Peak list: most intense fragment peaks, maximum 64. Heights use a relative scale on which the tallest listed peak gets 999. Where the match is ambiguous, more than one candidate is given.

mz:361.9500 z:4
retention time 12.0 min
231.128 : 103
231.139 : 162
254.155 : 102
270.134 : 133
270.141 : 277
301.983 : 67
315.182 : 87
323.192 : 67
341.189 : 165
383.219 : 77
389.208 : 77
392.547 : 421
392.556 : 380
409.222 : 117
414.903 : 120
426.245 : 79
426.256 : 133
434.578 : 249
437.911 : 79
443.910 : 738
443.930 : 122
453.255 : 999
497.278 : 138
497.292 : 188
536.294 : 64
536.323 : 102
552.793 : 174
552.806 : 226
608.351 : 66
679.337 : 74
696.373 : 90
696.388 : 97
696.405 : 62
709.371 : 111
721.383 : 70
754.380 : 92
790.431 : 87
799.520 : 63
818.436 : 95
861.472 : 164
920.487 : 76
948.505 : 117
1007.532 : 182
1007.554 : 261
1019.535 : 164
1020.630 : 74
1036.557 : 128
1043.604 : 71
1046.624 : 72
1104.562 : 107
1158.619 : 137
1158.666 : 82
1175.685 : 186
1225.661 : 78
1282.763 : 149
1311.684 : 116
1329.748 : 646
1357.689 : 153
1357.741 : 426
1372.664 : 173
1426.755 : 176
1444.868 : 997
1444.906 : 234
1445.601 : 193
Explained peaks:
y13+++: 453.255
b13+++: 443.910
b13+: 1329.748
y13+: 1357.741
b11+++: 392.547
y3+: 270.141
b11+: 1175.685
y10+: 1007.532
y11++: 552.793
b3+: 341.189
b10+: 1019.535
b6+++: 231.139
y5+: 497.278
b11-NH3+: 1158.619
b9+: 948.505
y4-NH3+: 409.222
b13-H2O+: 1311.684
y11+: 1104.562
y8+: 754.380
y4+: 426.245
b3-H2O+: 323.192
Possible sequences: {"SPRPPRAGEARPGP": "very strong, 98%"}
PTMs: none; Precursor error: +1.0 ppm; Intensity explained: 47%; Cleavages seen: 8 of 13; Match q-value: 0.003; Protein match: Sequestosome-1 (SQSTM1, Q13501); Position in protein: 207-220; Organism: Homo sapiens; Precursor neutral mass: 1443.771 Da; Order not fixed by the main ion series: P2-R3, P5-R6, A7-E9, P12-G13

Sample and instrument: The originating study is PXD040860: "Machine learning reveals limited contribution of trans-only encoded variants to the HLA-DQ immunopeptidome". Biological source: Homo sapiens. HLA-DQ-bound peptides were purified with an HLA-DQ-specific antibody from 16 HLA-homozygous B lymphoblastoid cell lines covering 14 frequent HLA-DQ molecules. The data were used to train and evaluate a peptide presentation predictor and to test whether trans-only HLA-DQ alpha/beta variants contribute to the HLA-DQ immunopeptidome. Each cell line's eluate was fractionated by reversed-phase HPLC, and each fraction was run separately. No digest: the peptides were measured without adding a protease. What were the spectra measured on? TripleTOF 5600.